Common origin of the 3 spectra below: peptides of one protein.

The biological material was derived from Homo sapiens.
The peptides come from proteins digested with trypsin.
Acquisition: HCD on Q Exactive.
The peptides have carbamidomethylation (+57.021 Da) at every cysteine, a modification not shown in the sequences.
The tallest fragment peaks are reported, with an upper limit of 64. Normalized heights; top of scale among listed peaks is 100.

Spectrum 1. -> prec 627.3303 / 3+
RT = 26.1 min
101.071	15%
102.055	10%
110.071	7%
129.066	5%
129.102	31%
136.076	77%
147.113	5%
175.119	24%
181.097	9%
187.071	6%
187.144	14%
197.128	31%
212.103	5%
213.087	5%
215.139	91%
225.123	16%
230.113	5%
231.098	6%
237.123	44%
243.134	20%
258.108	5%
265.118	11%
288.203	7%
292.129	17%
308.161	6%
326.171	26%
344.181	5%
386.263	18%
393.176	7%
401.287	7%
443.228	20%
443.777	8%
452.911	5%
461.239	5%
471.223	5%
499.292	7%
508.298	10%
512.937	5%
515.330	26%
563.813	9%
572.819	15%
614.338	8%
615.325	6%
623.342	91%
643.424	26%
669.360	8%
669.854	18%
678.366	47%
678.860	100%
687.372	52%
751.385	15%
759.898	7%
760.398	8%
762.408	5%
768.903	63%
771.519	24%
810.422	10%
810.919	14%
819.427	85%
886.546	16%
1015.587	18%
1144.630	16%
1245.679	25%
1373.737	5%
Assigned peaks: y1 +R 175.12, y2 +L 288.20, y3 +L 401.29, y4 +N 515.33, y5 +K 643.42, y6 +K 771.52, y6++ 386.26, y7 +D 886.55, y7++ 443.78, y8 +E 1015.59, y8++ 508.30, y9 +E 1144.63, y9++ 572.82, y10 +T 1245.68, y10++ 623.34, y11 +Q 1373.74, y11++ 687.37, y12++ +Y 768.90, y12+++ 512.94, y13++ +T 819.43, b2 +EL 243.13, b3 +T 344.18, y8-H2O++ 499.29, y9-H2O++ 563.81, y10-H2O++ 614.34, y11-H2O++ 678.37, y11-NH3++ 678.86, y12-H2O++ 759.90, y13-H2O++ 810.42, y13-NH3++ 810.92, b2-H2O 225.12, b3-H2O 326.17, a1 102.06, a2 215.14, int(QT-H2O) 212.10, int(TE-H2O) 213.09, int(QT) 230.11, int(TE) 231.10, int(TY-CO) 237.12, int(TY) 265.12, int(YQ) 292.13, int(TYQ) 393.18, imm. Q 101.07, imm. Y 136.08, y12-H2O++ 13C 760.40
First choice: ELTYQTEEDKKNLLR (almost certain, 99%)

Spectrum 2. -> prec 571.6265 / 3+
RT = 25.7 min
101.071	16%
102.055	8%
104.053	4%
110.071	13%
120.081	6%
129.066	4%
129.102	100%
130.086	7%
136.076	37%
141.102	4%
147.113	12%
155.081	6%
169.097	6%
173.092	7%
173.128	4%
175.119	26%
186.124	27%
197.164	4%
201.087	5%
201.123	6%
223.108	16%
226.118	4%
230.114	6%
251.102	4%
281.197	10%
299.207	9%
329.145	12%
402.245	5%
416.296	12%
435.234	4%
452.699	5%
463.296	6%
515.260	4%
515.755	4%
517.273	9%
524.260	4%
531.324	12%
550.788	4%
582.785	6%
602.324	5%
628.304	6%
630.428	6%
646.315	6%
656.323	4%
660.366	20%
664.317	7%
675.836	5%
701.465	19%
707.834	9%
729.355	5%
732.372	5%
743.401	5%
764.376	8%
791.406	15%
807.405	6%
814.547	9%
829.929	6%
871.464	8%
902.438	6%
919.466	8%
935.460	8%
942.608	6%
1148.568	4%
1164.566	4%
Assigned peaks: y1 +R 175.12, y3 +LK 416.30, y4 +D 531.32, y5 +E 660.37, y6 +M[Oxidation] 807.41, y7 +Q 935.46, y9 +TQ 1164.57, y9++ 582.79, y10++ +Y 664.32, y11++ +S 707.83, y12++ +L 764.38, b2 +GK 186.12, b3 +L 299.21, y6-CH4SO 743.40, y7-CH4SO 871.46, y9-CH4SO++ 550.79, y11-CH4SO++ 675.84, y12-CH4SO++ 732.37, b2-NH3 169.10, b3-H2O 281.20, b3-H2O++ 141.10, imm. Q 101.07, imm. E 102.06, imm. M 104.05, imm. Y 136.08
First choice: GKLSYTQQM[Oxidation]EDLKR (almost certain, 99%)

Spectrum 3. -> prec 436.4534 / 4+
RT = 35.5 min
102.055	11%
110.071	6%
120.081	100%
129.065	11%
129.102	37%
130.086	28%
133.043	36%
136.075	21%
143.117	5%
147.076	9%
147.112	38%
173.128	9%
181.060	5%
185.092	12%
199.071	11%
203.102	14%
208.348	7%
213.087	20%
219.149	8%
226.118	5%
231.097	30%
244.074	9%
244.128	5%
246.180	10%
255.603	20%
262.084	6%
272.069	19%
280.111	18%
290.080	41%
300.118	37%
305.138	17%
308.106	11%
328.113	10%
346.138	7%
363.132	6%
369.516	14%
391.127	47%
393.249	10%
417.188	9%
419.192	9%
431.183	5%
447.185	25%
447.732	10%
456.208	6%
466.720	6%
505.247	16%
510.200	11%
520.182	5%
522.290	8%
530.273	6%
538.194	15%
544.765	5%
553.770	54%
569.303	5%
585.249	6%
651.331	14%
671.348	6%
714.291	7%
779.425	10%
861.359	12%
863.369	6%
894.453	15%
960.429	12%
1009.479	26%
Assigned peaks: y1 +K 147.11, y2 +V 246.18, y3 +F 393.25, y4 +E 522.29, y5 +E 651.33, y6 +K 779.43, y7 +D 894.45, y7++ 447.73, y8 +D 1009.48, y8++ 505.25, y9++ +P 553.77, y9+++ 369.52, b2 +TE 231.10, b3 +C 391.13, b4 +F 538.19, y1-H2O 129.10, y1-NH3 130.09, y9-H2O++ 544.77, b2-H2O 213.09, b4-H2O 520.18, a2 203.10, a3 363.13, a4 510.20, int(DK) 244.13, int(EC-CO) 262.08, int(EC-H2O) 272.07, int(CF-CO) 280.11, int(EC) 290.08, int(CF) 308.11, int(PDD) 328.11, int(PDDK) 456.21, int(PDDKE) 585.25, int(PDDKEE) 714.29, imm. E 102.06, imm. F 120.08, imm. C(cam) 133.04
First choice: TECFVPDDKEEFVK (almost certain, 99%)

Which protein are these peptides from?
Myosin-6 (MYH6, P13533).